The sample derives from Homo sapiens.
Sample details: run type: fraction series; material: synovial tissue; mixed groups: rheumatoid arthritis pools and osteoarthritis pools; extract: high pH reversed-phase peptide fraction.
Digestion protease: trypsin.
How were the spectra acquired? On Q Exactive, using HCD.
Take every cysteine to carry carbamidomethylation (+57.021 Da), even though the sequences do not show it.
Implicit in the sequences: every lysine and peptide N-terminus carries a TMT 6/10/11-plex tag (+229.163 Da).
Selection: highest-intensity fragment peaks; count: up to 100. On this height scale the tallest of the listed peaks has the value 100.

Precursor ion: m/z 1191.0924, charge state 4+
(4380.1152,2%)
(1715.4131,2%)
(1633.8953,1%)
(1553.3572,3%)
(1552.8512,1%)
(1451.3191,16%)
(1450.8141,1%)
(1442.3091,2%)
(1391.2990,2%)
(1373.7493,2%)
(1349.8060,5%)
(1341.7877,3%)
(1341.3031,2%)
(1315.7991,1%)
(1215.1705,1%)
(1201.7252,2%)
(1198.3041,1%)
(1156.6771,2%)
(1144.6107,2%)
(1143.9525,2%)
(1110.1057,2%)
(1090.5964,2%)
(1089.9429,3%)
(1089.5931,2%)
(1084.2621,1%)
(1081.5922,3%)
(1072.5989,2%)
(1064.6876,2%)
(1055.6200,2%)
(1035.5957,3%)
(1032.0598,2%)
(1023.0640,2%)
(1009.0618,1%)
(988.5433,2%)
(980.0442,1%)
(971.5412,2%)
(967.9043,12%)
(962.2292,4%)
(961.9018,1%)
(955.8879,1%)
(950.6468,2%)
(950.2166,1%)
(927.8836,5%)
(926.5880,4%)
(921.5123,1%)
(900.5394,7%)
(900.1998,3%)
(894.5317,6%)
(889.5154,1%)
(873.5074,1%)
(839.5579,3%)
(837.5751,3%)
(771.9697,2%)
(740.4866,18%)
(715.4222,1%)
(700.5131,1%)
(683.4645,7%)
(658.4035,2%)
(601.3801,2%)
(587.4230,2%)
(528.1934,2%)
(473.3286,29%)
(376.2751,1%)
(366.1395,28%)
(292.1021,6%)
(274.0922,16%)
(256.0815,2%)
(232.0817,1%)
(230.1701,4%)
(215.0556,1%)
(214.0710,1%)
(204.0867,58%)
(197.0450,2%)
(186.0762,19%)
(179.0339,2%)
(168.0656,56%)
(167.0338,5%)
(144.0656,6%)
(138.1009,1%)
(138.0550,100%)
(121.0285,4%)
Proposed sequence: KLHINHNNLTESVGPLPK with an N-glycan of about 2061 Da, composition not settled, taking the precursor as the M+2 isotope peak
Probability: 0.90
Assigned peaks: 138.0550 -> HexNAc fragment oxonium, 144.0656 -> HexNAc fragment oxonium, 168.0656 -> HexNAc-2H2O oxonium, 186.0762 -> HexNAc-H2O oxonium, 204.0867 -> HexNAc oxonium, 230.1701 -> tag ion, 366.1395 -> HexHexNAc oxonium, 376.2751 -> y1, 473.3286 -> y2, 528.1934 -> Hex2HexNAc oxonium, 587.4230 -> b1, 601.3801 -> b6^2+, 658.4035 -> b7^2+, 683.4645 -> y4, 700.5131 -> b2, 715.4222 -> b8^2+, 740.4866 -> y5, 771.9697 -> b9^2+, 837.5751 -> b3, 839.5579 -> y6, 900.1998 -> Y0^3+, 900.5394 -> Y0^3+ isotope, 921.5123 -> b12-H2O^2+, 926.5880 -> y7, 950.6468 -> b4, 967.9043 -> Y1^3+, 971.5412 -> b13-NH3^2+, 1035.5957 -> Y2^3+, 1055.6200 -> y8, 1064.6876 -> b5, 1084.2621 -> Y2+Fuc^3+, 1089.5931 -> Y3^3+, 1156.6771 -> y9, 1315.7991 -> b7, 1349.8060 -> Y0^2+, 1451.3191 -> Y1^2+, 1633.8953 -> Y3^2+